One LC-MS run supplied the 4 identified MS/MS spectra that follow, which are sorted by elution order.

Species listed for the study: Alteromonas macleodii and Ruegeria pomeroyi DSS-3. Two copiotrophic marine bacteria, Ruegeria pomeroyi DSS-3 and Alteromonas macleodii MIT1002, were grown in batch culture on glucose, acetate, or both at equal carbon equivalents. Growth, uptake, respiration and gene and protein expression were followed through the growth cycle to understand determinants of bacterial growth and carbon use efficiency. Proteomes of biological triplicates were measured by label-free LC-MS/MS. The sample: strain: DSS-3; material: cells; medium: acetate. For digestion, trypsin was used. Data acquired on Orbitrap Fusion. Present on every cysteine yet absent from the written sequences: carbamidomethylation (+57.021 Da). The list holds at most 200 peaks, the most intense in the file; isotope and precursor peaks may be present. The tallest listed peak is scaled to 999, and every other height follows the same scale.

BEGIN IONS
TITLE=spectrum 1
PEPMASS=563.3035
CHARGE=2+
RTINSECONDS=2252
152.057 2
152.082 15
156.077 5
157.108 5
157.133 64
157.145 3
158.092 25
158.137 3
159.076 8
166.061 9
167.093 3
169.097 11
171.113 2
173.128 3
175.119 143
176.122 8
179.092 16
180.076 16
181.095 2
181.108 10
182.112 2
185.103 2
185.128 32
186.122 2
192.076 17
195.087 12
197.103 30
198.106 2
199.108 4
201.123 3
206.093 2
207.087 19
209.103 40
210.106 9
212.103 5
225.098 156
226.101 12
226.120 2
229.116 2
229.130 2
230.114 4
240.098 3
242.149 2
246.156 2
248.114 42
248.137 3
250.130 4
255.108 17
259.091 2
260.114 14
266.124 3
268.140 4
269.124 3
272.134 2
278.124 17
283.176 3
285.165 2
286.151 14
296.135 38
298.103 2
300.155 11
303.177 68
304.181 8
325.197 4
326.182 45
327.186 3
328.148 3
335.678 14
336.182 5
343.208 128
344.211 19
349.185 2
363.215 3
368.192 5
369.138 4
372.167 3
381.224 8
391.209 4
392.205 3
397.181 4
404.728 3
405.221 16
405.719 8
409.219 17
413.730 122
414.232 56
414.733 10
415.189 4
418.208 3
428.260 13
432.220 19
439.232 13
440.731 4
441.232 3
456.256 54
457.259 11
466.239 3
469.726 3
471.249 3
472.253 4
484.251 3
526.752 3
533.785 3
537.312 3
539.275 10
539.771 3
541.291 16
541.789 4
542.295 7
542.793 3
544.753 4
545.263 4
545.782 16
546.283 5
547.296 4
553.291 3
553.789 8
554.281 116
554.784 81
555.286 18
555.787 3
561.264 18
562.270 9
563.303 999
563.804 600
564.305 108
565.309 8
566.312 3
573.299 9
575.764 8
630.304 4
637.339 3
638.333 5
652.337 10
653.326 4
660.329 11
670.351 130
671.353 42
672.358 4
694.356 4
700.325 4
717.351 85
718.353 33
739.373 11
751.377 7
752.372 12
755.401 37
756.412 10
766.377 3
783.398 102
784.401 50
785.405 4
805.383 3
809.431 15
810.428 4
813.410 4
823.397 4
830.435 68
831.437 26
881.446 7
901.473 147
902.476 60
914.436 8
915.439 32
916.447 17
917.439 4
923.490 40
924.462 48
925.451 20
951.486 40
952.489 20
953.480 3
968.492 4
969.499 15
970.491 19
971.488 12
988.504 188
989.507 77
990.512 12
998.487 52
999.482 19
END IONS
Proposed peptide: ALDRPTEPAR 99%
Cleavages seen: 8 of 9 | Organism: Ruegeria pomeroyi | Residues whose order the peaks leave open: A1-L2
Matched peaks: 157.108 -> y1-H2O; 157.133 -> a2; 158.092 -> y1-NH3; 158.137 -> a2 M+1; 175.119 -> y1; 176.122 -> y1 M+1; 185.128 -> b2; 229.130 -> y2-NH3; 246.156 -> y2; 300.155 -> b3; 325.197 -> y3-H2O; 326.182 -> y3-NH3; 327.186 -> y3-NH3 M+1; 328.148 -> internal PTE; 335.678 -> y6++; 336.182 -> y6++ M+1; 343.208 -> y3; 344.211 -> y3 M+1; 392.205 -> b7++; 404.728 -> y7-H2O++; 413.730 -> y7++; 414.232 -> y7++ M+1; 414.733 -> y7++ M+2; 428.260 -> a4; 432.220 -> b8-NH3++; 439.232 -> b4-NH3; 440.731 -> b8++; 441.232 -> b8++ M+1; 456.256 -> b4; 457.259 -> b4 M+1; 472.253 -> y4; 484.251 -> internal RPTE; 563.303 -> precursor++; 563.804 -> precursor++ M+1; 564.305 -> precursor++ M+2; 573.299 -> y5; 652.337 -> y6-H2O; 653.326 -> y6-NH3; 670.351 -> y6; 671.353 -> y6 M+1; 672.358 -> y6 M+2; 755.401 -> a7; 766.377 -> b7-NH3; 783.398 -> b7; 784.401 -> b7 M+1; 785.405 -> b7 M+2; 809.431 -> y7-NH3; 810.428 -> y7-NH3 M+1; 923.490 -> a9; 951.486 -> b9; 952.489 -> b9 M+1
Likely interfering peptide: HSALGVEEQR [z=2] - 225.098 -> b2; 296.135 -> b3; 303.177 -> y2; 409.219 -> b4; 466.239 -> b5; 561.264 -> y4; 565.309 -> b6; 660.329 -> y5; 717.351 -> y6; 823.397 -> b8; 830.435 -> y7; 901.473 -> y8; 988.504 -> y9

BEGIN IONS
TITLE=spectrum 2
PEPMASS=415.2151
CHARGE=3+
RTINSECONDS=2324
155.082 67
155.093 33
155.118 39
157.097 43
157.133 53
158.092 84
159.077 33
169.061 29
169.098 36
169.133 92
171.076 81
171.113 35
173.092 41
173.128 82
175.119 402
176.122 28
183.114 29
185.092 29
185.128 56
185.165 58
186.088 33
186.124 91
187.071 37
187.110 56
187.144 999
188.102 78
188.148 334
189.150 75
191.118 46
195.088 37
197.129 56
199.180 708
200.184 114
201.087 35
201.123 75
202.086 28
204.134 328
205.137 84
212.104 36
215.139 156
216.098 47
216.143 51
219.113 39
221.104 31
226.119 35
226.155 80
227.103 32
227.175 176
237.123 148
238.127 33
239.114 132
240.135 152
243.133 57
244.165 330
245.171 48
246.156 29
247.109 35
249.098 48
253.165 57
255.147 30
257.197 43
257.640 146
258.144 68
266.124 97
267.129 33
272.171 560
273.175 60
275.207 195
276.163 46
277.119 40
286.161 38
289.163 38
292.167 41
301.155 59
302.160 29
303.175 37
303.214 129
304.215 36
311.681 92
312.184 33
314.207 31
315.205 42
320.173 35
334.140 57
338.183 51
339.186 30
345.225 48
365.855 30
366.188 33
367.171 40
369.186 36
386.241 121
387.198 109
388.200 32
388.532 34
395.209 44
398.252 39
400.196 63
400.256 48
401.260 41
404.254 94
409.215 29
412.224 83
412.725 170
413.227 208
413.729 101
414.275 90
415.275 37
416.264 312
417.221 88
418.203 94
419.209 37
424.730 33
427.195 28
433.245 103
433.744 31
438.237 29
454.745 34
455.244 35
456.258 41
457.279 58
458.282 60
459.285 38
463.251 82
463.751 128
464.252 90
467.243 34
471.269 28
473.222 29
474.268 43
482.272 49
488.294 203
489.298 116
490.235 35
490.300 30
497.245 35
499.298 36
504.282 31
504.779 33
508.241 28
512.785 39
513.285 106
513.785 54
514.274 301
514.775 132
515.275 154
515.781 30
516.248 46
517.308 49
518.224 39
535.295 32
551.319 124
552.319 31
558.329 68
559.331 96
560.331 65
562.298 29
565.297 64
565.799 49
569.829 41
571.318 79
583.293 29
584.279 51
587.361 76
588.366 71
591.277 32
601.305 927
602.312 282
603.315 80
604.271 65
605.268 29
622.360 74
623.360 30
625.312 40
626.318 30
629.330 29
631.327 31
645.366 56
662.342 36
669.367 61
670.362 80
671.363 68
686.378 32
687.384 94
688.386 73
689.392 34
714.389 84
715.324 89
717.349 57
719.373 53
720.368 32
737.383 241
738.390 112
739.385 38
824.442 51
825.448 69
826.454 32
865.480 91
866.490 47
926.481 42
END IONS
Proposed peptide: NTYKDAFEKK 90%
Cleavages seen: 8 of 9 | Organism: Ruegeria pomeroyi | Residues whose order the peaks leave open: none
Matched peaks: 188.102 -> a2; 216.098 -> b2; 257.197 -> y2-H2O; 275.207 -> y2; 276.163 -> y4++; 289.163 -> y7+++; 311.681 -> y5++; 312.184 -> y5++ M+1; 386.241 -> y3-H2O; 404.254 -> y3; 409.215 -> precursor-H2O+++; 424.730 -> y7-NH3++; 433.245 -> y7++; 433.744 -> y7++ M+1; 490.235 -> b4-NH3; 551.319 -> y4; 552.319 -> y4 M+1; 565.297 -> y9++; 565.799 -> y9++ M+1; 604.271 -> b5-H2O; 622.360 -> y5; 623.360 -> y5 M+1; 719.373 -> y6-H2O; 737.383 -> y6; 738.390 -> y6 M+1; 865.480 -> y7; 866.490 -> y7 M+1

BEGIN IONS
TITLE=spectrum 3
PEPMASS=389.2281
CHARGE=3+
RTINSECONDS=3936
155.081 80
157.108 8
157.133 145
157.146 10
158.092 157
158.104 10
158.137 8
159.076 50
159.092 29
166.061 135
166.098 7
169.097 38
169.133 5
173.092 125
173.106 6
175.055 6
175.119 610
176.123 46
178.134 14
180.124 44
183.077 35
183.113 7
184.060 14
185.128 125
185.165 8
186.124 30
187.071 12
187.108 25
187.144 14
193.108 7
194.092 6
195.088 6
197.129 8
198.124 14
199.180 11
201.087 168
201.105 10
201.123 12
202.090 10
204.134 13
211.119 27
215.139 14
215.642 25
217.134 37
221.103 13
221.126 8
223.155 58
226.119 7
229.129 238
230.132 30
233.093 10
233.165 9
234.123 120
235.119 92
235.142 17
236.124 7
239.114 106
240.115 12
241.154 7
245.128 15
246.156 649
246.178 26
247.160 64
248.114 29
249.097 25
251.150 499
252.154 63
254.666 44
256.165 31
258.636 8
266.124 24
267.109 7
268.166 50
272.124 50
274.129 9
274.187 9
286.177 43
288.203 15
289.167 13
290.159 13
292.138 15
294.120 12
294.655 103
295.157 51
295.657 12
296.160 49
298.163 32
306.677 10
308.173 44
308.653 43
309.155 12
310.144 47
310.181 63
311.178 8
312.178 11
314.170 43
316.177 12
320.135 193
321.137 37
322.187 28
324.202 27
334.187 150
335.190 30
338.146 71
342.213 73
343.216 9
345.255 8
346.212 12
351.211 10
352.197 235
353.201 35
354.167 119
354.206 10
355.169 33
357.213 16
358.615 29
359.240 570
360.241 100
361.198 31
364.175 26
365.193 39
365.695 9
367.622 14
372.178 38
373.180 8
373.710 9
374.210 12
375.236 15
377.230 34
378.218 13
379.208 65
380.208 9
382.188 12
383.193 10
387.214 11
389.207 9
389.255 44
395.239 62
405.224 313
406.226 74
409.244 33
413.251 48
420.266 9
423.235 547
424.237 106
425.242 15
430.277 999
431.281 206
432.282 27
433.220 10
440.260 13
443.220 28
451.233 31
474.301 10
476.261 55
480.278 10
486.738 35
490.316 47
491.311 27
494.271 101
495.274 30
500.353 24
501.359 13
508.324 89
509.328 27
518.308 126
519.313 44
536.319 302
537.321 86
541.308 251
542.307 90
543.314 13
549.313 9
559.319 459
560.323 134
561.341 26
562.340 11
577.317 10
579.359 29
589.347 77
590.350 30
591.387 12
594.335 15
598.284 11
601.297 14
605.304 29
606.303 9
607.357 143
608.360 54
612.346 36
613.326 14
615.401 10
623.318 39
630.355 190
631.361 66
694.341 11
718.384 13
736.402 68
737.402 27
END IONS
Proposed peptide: IHTAIAEALAR 99%
Cleavages seen: 9 of 10 | Organism: Ruegeria pomeroyi | Residues whose order the peaks leave open: I1-H2
Matched peaks: 155.081 -> internal TA-H2O; 157.108 -> y1-H2O; 157.133 -> internal AI-CO; 158.092 -> y1-NH3; 173.092 -> internal TA; 175.119 -> y1; 176.123 -> y1 M+1; 180.124 -> y3++; 183.077 -> internal AE-H2O; 185.128 -> internal AI; 201.087 -> internal AE; 202.090 -> internal AE M+1; 211.119 -> internal HT-CO; 215.642 -> y4++; 221.103 -> internal HT-H2O; 223.155 -> a2; 229.129 -> y2-NH3; 230.132 -> y2-NH3 M+1; 239.114 -> internal HT; 240.115 -> internal HT M+1; 246.156 -> y2; 247.160 -> y2 M+1; 251.150 -> b2; 252.154 -> b2 M+1; 256.165 -> internal AIA; 268.166 -> internal TAI-H2O; 272.124 -> internal AEA; 286.177 -> internal TAI; 296.160 -> internal IAE-H2O; 306.677 -> y6-H2O++; 314.170 -> internal IAE; 324.202 -> a3; 334.187 -> b3-H2O; 335.190 -> b3-H2O M+1; 342.213 -> y3-NH3; 343.216 -> y3-NH3 M+1; 352.197 -> b3; 353.201 -> b3 M+1; 354.206 -> b3 M+2; 357.213 -> internal TAIA; 359.240 -> y3; 360.241 -> y3 M+1; 395.239 -> a4; 405.224 -> b4-H2O; 406.226 -> b4-H2O M+1; 413.251 -> y4-NH3; 423.235 -> b4; 424.237 -> b4 M+1; 425.242 -> b4 M+2; 430.277 -> y4; 431.281 -> y4 M+1; 432.282 -> y4 M+2; 508.324 -> a5; 509.328 -> a5 M+1; 518.308 -> b5-H2O; 519.313 -> b5-H2O M+1; 536.319 -> b5; 537.321 -> b5 M+1; 541.308 -> y5-H2O; 542.307 -> y5-H2O M+1; 543.314 -> y5-H2O M+2; 559.319 -> y5; 560.323 -> y5 M+1; 579.359 -> a6; 589.347 -> b6-H2O; 590.350 -> b6-H2O M+1; 607.357 -> b6; 608.360 -> b6 M+1; 612.346 -> y6-H2O; 613.326 -> y6-NH3; 630.355 -> y6; 631.361 -> y6 M+1; 718.384 -> b7-H2O; 736.402 -> b7; 737.402 -> b7 M+1

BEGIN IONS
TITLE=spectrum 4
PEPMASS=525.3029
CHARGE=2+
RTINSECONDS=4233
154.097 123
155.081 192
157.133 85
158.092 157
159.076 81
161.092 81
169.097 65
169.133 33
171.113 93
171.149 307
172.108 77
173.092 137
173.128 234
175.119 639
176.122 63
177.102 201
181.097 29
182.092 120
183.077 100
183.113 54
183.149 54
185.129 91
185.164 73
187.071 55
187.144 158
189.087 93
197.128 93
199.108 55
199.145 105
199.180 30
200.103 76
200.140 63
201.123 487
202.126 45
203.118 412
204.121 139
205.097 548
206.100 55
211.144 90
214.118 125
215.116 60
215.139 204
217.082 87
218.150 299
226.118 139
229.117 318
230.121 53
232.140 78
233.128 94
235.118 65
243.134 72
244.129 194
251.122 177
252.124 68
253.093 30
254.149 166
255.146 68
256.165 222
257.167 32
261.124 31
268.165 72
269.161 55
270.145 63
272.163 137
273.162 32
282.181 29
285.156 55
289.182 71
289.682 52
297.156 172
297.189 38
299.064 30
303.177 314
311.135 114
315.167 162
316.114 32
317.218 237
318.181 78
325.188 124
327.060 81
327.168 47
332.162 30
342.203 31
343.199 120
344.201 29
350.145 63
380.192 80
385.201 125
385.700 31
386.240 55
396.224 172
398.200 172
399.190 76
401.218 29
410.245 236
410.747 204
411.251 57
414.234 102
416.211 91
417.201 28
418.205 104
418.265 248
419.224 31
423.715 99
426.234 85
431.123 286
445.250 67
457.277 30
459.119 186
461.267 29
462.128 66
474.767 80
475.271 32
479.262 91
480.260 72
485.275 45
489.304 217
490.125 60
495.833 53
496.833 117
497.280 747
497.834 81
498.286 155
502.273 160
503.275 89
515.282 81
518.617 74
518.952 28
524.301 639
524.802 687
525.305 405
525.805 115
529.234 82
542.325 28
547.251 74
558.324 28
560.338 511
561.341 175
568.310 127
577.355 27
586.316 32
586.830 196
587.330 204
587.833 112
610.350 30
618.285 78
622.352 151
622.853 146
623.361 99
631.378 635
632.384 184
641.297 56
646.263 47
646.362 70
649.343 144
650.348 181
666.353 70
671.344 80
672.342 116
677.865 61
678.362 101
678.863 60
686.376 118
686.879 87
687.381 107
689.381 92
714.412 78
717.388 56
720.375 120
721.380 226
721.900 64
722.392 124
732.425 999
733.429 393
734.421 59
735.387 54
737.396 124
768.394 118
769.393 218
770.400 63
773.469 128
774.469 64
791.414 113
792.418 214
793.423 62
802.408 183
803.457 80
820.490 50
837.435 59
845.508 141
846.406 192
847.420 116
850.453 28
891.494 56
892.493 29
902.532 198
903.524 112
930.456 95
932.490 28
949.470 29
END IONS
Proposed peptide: FGITAAATVAK 99%
Cleavages seen: 9 of 10 | Organism: Ruegeria pomeroyi | Residues whose order the peaks leave open: A10-K11
Matched peaks: 177.102 -> a2; 200.140 -> y2-H2O; 201.123 -> y2-NH3; 202.126 -> y2-NH3 M+1; 205.097 -> b2; 206.100 -> b2 M+1; 214.118 -> internal AAA; 218.150 -> y2; 226.118 -> internal TAA-H2O; 244.129 -> internal TAA; 272.163 -> y6-NH3++; 315.167 -> internal TAAA; 317.218 -> y3; 318.181 -> b3; 343.199 -> internal GITA; 344.201 -> internal GITA M+1; 401.218 -> b4-H2O; 418.265 -> y4; 419.224 -> b4; 489.304 -> y5; 525.305 -> precursor++; 525.805 -> precursor++ M+1; 542.325 -> y6-H2O; 560.338 -> y6; 561.341 -> y6 M+1; 631.378 -> y7; 632.384 -> y7 M+1; 714.412 -> y8-H2O; 732.425 -> y8; 733.429 -> y8 M+1; 845.508 -> y9; 902.532 -> y10
Likely interfering peptide: AALAAFGGVNR [z=2] - 175.119 -> y1; 256.165 -> b3; 445.250 -> y4; 502.273 -> y5; 649.343 -> y6; 720.375 -> y7; 791.414 -> y8